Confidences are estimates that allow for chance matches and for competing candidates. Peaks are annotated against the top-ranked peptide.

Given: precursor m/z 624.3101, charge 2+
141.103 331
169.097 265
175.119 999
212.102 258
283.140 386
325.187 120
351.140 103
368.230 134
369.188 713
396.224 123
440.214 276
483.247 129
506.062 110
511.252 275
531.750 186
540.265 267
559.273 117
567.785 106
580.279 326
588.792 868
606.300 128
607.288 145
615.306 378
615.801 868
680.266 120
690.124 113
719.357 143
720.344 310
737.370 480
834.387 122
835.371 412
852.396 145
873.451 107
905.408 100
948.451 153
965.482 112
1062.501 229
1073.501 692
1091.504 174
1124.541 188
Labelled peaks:
- 141.103: a2
- 169.097: b2
- 175.119: y1
- 212.102: int(PN)
- 283.140: b3
- 325.187: int(PNL)
- 368.230: a4
- 369.188: y6++
- 396.224: b4
- 440.214: int(PNLD)
- 483.247: y8++
- 511.252: b5
- 531.750: y9-NH3++
- 540.265: y9++
- 588.792: y10++
- 615.306: prec-H2O++
- 615.801: prec-NH3++
- 719.357: y6-H2O
- 720.344: y6-NH3
- 737.370: y6
- 834.387: y7-H2O
- 835.371: y7-NH3
- 852.396: y7
- 948.451: y8-NH3
- 965.482: y8
- 1062.501: y9-NH3
- 1073.501: b10
What it could be:
- APNLDSFGRDR: very strong, 99%
PTMs: none
Precursor error: +0.2 ppm
Protein match: PAX3- and PAX7-binding protein 1 (PAXBP1, Q9Y5B6)
Location: 508-518
Protein's organism: Homo sapiens
Neutral mass: 1246.606 Da
Cleavage: one end was not made by the enzyme
Residues the ladder does not order: S6-D10

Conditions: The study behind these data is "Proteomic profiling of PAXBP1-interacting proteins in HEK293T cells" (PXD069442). The sample derives from Homo sapiens. The sample: strain: HEK293T; material: cells; extract: in-gel tryptic digest of gel slices. The digestion used trypsin. Precursors were fragmented using HCD; instrument: Orbitrap Fusion.